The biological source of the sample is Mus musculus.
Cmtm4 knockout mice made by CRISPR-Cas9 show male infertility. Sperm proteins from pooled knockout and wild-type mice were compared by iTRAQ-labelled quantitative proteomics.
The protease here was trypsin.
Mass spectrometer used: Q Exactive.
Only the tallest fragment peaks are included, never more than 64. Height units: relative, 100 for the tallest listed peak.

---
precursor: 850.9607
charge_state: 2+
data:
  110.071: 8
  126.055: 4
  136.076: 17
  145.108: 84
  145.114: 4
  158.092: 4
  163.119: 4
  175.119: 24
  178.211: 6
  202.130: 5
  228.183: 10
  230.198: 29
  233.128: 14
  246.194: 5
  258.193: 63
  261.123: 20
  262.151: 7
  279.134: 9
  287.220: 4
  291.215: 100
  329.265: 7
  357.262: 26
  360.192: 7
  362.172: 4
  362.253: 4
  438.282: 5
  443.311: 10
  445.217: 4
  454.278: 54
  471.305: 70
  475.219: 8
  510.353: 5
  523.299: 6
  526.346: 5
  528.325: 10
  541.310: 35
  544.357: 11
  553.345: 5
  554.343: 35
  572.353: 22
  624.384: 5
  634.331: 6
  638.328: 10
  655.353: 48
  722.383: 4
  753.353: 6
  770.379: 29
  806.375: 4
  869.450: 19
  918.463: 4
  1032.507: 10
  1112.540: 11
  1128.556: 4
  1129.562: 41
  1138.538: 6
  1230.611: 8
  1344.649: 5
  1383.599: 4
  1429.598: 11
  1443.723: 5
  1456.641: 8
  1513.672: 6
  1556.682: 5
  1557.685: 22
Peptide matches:
1) [+144.1021]-LVNTPYVDNSYK[+144.1021] | 0.99
Modified residues: an iTRAQ 4-plex tag on the N-terminus and an iTRAQ 4-plex tag on K12
Monoisotopic mass: 1699.9025 Da
Bonds covered: 11 of 11
Source protein: Serine beta-lactamase-like protein LACTB, mitochondrial (Lactb, Q9EP89)
Protein positions: 387-398
Measured neutral mass: 1699.907 Da
Ion assignments:
Imm-Y	136.08
intact tag	145.11
a1+	230.20
int PY-CO	233.13
b1+	258.19
int PY	261.12
y1+	291.22
a2+	329.27
b2+	357.26
int PYV	360.19
int TPY	362.17
a3+	443.31
y2+	454.28
b3+	471.31
int PYVD	475.22
y3-H2O+	523.30
y3+	541.31
a4+	544.36
b4-H2O+	554.34
b4+	572.35
y4-NH3+	638.33
y4+	655.35
y5-NH3+	753.35
y5+	770.38
y6+	869.45
y7+	1032.51
y8-NH3+	1112.54
y8+	1129.56
y9+	1230.61
y10+	1344.65
y11+	1443.72